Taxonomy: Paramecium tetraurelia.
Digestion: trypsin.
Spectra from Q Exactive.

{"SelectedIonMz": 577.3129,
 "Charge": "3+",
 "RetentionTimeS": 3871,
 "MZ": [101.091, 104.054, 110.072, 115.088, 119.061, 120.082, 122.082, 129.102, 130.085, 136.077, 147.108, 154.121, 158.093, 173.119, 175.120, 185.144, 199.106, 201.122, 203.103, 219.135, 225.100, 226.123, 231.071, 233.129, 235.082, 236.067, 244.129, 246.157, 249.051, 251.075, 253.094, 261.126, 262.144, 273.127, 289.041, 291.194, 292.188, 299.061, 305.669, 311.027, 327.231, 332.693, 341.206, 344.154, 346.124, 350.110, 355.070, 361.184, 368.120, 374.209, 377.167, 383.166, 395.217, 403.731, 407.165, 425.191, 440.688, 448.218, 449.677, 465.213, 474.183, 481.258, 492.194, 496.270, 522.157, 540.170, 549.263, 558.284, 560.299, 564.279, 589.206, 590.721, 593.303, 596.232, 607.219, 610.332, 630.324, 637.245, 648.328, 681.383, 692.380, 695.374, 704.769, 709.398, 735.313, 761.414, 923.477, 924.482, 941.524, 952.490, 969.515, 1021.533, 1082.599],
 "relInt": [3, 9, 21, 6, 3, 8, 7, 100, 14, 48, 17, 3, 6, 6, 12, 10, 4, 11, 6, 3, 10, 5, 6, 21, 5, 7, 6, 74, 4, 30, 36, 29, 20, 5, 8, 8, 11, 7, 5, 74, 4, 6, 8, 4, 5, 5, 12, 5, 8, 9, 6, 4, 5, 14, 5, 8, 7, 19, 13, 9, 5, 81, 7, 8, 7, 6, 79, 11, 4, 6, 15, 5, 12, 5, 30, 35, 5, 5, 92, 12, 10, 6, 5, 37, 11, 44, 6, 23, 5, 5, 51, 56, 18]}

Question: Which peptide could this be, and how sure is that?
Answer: KVGPNNVPYIVTSDAR
Assignment confidence: 0.99
Alternatives: none found

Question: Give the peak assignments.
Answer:
* 136.077 = immonium Y
* 158.093 = y1-NH3
* 175.120 = y1
* 201.122 = internal VT
* 233.129 = internal PY-CO
* 246.157 = y2
* 261.126 = internal PY
* 305.669 = b6++
* 344.154 = y3-NH3
* 361.184 = y3
* 374.209 = internal PYI
* 383.166 = internal GPNN
* 395.217 = b8-NH3++
* 403.731 = b8++
* 448.218 = y4
* 549.263 = y5
* 593.303 = b6-NH3
* 610.332 = b6
* 630.324 = y6-H2O
* 648.328 = y6
* 692.380 = b7-NH3
* 709.398 = b7
* 761.414 = y7
* 924.482 = y8
* 941.524 = a9
* 952.490 = b9-NH3
* 969.515 = b9
* 1021.533 = y9
* 1082.599 = b10

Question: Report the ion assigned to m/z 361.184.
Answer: That peak, m/z 361.184, is y3: the last 3 residues (DAR), charge 1+.

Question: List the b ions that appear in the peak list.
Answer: b6, b7, b8, b9 and b10.

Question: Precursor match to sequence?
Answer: Theoretical m/z 577.3126; mass error +0.6 ppm.